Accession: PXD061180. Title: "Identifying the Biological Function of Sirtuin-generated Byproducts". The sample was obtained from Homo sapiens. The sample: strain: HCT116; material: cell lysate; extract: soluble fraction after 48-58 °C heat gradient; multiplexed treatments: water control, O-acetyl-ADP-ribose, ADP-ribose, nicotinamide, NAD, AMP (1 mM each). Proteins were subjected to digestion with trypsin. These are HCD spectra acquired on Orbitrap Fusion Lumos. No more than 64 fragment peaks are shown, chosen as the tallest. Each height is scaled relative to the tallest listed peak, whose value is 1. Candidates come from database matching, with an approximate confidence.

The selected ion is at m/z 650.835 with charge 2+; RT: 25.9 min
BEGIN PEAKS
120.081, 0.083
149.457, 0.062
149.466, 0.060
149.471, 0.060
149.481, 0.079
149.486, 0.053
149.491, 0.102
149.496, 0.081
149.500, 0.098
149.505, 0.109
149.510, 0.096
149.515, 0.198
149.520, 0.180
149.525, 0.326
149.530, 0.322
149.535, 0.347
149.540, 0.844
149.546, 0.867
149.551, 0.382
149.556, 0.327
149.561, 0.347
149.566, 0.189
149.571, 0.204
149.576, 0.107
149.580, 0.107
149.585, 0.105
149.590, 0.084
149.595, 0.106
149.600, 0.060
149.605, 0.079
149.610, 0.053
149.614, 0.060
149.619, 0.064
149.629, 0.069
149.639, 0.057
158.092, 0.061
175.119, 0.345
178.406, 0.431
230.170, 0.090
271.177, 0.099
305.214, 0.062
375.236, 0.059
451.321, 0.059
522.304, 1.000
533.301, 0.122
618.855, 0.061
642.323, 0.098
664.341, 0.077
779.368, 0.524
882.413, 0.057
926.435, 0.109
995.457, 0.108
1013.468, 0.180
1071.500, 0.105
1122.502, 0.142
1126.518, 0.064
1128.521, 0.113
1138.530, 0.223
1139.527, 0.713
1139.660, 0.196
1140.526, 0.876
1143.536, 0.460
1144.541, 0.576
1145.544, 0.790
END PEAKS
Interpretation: (tmtpro)-NNMDFSIR
Estimated confidence: 0.99
Modifications: a TMTpro tag on the N-terminus
Formula: C49[13C]7H90N14[15N]2O17S
Monoisotopic mass: 1299.6566 Da
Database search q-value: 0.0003
Stretches of unproven order: none
Labelled peaks:
BEGIN PEAKS
120.081, 0.083 immonium F
149.457, 0.062 n/a
149.466, 0.060 n/a
149.471, 0.060 n/a
149.481, 0.079 n/a
149.486, 0.053 n/a
149.491, 0.102 n/a
149.496, 0.081 n/a
149.500, 0.098 n/a
149.505, 0.109 n/a
149.510, 0.096 n/a
149.515, 0.198 n/a
149.520, 0.180 n/a
149.525, 0.326 n/a
149.530, 0.322 n/a
149.535, 0.347 n/a
149.540, 0.844 n/a
149.546, 0.867 n/a
149.551, 0.382 n/a
149.556, 0.327 n/a
149.561, 0.347 n/a
149.566, 0.189 n/a
149.571, 0.204 n/a
149.576, 0.107 n/a
149.580, 0.107 n/a
149.585, 0.105 n/a
149.590, 0.084 n/a
149.595, 0.106 n/a
149.600, 0.060 n/a
149.605, 0.079 n/a
149.610, 0.053 n/a
149.614, 0.060 n/a
149.619, 0.064 n/a
149.629, 0.069 n/a
149.639, 0.057 n/a
158.092, 0.061 y1-NH3+
175.119, 0.345 y1+
178.406, 0.431 n/a
230.170, 0.090 n/a
271.177, 0.099 y2-NH3+
305.214, 0.062 cleaved tag
375.236, 0.059 y3+
451.321, 0.059 n/a
522.304, 1.000 y4+
533.301, 0.122 b2+
618.855, 0.061 n/a
642.323, 0.098 precursor-NH3++
664.341, 0.077 b3+
779.368, 0.524 b4+
882.413, 0.057 y7+
926.435, 0.109 b5+
995.457, 0.108 b6-H2O+
1013.468, 0.180 b6+
1071.500, 0.105 n/a
1122.502, 0.142 n/a
1126.518, 0.064 n/a
1128.521, 0.113 n/a
1138.530, 0.223 n/a
1139.527, 0.713 n/a
1139.660, 0.196 n/a
1140.526, 0.876 n/a
1143.536, 0.460 n/a
1144.541, 0.576 n/a
1145.544, 0.790 n/a
END PEAKS